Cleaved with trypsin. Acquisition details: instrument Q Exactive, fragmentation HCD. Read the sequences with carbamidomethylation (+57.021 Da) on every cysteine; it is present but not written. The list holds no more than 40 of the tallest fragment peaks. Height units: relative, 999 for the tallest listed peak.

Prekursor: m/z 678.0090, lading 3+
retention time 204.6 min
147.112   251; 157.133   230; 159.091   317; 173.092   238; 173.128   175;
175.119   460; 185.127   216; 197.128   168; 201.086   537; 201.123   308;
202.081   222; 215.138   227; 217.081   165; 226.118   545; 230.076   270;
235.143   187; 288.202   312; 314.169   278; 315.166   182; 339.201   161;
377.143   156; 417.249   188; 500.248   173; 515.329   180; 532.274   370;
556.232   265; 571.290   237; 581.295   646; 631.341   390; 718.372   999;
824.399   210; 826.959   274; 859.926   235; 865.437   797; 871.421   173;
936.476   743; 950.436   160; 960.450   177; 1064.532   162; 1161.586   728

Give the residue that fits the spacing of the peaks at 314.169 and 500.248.
Gap: 186.079 | Match: tryptophan (W) | Residue mass: 186.079

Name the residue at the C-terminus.
R, arginine.

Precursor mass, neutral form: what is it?
Evaluating 3 × (m/z − 1.00728) gives 2031.005 Da.

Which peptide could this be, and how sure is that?
AELWAAQTPQAFSVDELR [firm, 99%]

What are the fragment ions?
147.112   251 [unassigned]; 157.133   230 [unassigned]; 159.091   317 [W immonium]; 173.092   238 [a2]; 173.128   175 [unassigned];
175.119   460 [y1]; 185.127   216 [unassigned]; 197.128   168 [unassigned]; 201.086   537 [b2]; 201.123   308 [unassigned];
202.081   222 [unassigned]; 215.138   227 [unassigned]; 217.081   165 [unassigned]; 226.118   545 [internal-PQ]; 230.076   270 [unassigned];
235.143   187 [unassigned]; 288.202   312 [y2]; 314.169   278 [b3]; 315.166   182 [unassigned]; 339.201   161 [unassigned];
377.143   156 [unassigned]; 417.249   188 [y3]; 500.248   173 [b4]; 515.329   180 [unassigned]; 532.274   370 [y4];
556.232   265 [unassigned]; 571.290   237 [b5]; 581.295   646 [y10²⁺]; 631.341   390 [y5]; 718.372   999 [y6];
824.399   210 [unassigned]; 826.959   274 [unassigned]; 859.926   235 [y15²⁺]; 865.437   797 [y7]; 871.421   173 [b8];
936.476   743 [y8]; 950.436   160 [unassigned]; 960.450   177 [unassigned]; 1064.532   162 [y9]; 1161.586   728 [y10]

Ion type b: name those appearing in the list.
b2, b3, b4, b5 and b8.

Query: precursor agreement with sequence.
theoretical_mz=678.0093; error=-0.5 ppm.

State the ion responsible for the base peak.
That's y6 at m/z 718.372, in other words the last 6 residues (SVDELR), charge 1+.

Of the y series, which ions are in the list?
y1, y2, y3, y4, y5, y6, y7, y8, y9, y10 and y15.